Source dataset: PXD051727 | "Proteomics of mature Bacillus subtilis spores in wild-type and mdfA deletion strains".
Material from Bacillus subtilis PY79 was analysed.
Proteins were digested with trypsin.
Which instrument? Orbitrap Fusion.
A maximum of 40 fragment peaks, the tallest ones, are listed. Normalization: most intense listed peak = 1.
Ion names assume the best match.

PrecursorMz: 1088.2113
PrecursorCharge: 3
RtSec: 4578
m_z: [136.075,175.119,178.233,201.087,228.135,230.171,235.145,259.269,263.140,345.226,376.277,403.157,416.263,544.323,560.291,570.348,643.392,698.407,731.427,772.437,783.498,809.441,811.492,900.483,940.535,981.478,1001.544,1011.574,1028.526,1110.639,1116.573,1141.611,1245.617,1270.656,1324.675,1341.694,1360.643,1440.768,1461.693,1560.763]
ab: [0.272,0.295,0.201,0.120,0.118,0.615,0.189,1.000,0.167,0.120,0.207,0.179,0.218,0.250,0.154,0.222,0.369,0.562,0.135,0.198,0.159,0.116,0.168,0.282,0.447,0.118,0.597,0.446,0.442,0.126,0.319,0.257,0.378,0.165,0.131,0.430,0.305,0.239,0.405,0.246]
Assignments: 175.12 = y1; 345.23 = y3; 416.26 = y4; 544.32 = y5; 643.39 = y6; 772.44 = y7; 1001.54 = y9; 1116.57 = y10; 1245.62 = y11; 1360.64 = y12; 1461.69 = y13; 1560.76 = y14; 1028.53 = b7; 1141.61 = b8; 1270.66 = b9; 1341.69 = b10; 1440.77 = b11; 1324.68 = b10-NH3; 201.09 = int(EA); 228.14 = int(VQ); 235.15 = int(VY-CO); 263.14 = int(VY); 570.35 = int(PDK[TMT6plex]); 698.41 = int(PDK[TMT6plex]Q); 811.49 = int(PDK[TMT6plex]QI); 940.54 = int(PDK[TMT6plex]QIE); 136.08 = immonium Y; 230.17 = whole tag
Assignment: SNEPDK[TMT6plex]QIEAVYVVTDEDTQEVQAGLR, 0.99
Modifications: a TMT 6/10/11-plex tag on K6 | Chemical formula: C136[13C]4H225N36[15N]O52 | Calculated mass: 3261.6204 Da | Precursor error: -2.5 ppm | Share of listed intensity explained: 73% | Protein: Probable cytosol aminopeptidase (pepA, O32106) | Residues: 143-169 | Taxon: Bacillus subtilis | Precursor neutral mass: 3261.612 Da | Residues the ladder does not order: S1-Q7, Y12-V13, T19-Q20, G25-L26